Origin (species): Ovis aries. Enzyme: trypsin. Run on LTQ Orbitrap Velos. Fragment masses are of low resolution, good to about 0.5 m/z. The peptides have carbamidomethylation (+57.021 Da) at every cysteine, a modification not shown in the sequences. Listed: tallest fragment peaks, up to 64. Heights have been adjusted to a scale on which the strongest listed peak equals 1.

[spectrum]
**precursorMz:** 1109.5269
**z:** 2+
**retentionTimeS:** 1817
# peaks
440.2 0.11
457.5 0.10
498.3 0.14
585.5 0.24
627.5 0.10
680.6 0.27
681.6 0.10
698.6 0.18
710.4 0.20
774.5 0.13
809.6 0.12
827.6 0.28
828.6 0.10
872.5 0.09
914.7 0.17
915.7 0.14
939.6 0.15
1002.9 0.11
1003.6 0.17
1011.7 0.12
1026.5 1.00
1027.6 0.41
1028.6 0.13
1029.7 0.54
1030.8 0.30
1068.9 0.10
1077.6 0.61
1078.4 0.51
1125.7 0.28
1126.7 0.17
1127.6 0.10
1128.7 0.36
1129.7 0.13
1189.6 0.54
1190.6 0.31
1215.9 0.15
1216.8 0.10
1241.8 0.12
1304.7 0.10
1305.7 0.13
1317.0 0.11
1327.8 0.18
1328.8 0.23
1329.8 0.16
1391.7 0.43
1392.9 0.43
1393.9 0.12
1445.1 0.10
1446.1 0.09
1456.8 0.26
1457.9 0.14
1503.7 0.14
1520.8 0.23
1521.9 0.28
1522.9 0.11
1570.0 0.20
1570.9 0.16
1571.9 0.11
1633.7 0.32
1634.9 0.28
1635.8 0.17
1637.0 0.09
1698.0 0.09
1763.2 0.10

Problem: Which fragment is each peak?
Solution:
498.3 y3+ +YCR
627.5 y4+ +E
774.5 y5+ +M[Oxidation]
1003.6 y7+ +TQ
1189.6 y9+ +VS
1304.7 y10+ +D
1391.7 y11+ +S
1520.8 y12+ +E
1633.7 y13+ +L
457.5 b4+
585.5 b5+ +K
698.6 b6+ +L
827.6 b7+ +E
914.7 b8+ +S
1029.7 b9+ +D
1128.7 b10+ +V
680.6 b6-H2O+
809.6 b7-H2O+
1011.7 b9-H2O+
828.6 b7+ M+1
1030.8 b9+ M+1
1129.7 b10+ M+1
1190.6 y9+ M+1
1392.9 y11+ M+1

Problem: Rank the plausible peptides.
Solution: SKIQKLESDVSTQM[Oxidation]EYCR
Chance of being right: 0.99

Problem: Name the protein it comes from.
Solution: Fibrinogen beta chain (JEQ12_007054, A0A836CUX2), residues 210 to 227; it is shared, with other genes numbering 1.

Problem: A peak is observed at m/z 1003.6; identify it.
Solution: The ion y7+ accounts for m/z 1003.6: the last 7 residues (TQMEYCR), charge 1+.

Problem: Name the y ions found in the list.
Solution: y3, y4, y5, y7, y9, y10, y11, y12 and y13.

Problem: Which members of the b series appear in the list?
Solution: b4, b5, b6, b7, b8, b9 and b10.